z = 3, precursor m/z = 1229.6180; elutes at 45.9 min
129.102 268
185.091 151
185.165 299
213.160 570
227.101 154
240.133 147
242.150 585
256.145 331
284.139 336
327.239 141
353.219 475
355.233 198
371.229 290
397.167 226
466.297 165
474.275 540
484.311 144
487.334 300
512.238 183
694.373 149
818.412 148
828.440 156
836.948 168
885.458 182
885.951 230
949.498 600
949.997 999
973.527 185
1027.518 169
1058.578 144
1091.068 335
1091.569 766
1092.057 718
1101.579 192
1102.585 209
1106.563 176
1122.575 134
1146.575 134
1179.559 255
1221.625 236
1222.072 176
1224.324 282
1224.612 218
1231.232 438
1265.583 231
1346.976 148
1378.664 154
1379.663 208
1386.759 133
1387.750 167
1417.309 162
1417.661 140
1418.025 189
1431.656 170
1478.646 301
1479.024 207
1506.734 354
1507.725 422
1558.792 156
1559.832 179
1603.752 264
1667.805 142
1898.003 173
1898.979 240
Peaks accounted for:
487.334 y4
973.527 y8
1101.579 y9 +Q
1386.759 y12 +ATL
1558.792 y14 +GD
1898.003 y17 +PEL
949.498 y17++
1091.068 y19++ +PW
242.150 b3 +GAL
355.233 b4 +I
828.440 b8
885.458 b9 +G
1265.583 b13
1378.664 b14 +I
1506.734 b15 +Q
1603.752 b16 +P
129.102 y1-H2O
1146.575 y20-NH3++
466.297 b5-NH3
327.239 a4
512.238 internal PELGD
949.997 y17++ iso1
1091.569 y19++ iso1
1102.585 y9 iso1
1379.663 b14 iso1
1507.725 b15 iso1
Plausible peptides:
1. GALIKTDEGGYGCIQPWPELGDATLQEELDALRK (prob. 0.90)
Mods: none; Formula: C162H256N42O54S; Matched intensity: 45%; Backbone bonds with an ion: 14 of 33; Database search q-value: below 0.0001; Organism: Akkermansia muciniphila; Stretches of unproven order: G1-L3, K5-E8, G10-C13, P18-L20, G21-D22, A23-L25, E27-D30, A31-K34

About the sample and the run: The sample was prepared from Akkermansia muciniphila ATCC BAA-835. Sample conditions: strain: MucT (ATCC BAA-835); material: cells; medium: basal medium; treatment: vehicle control; time: 21 h. The digest was prepared with trypsin. Setup: Orbitrap Exploris 480, HCD.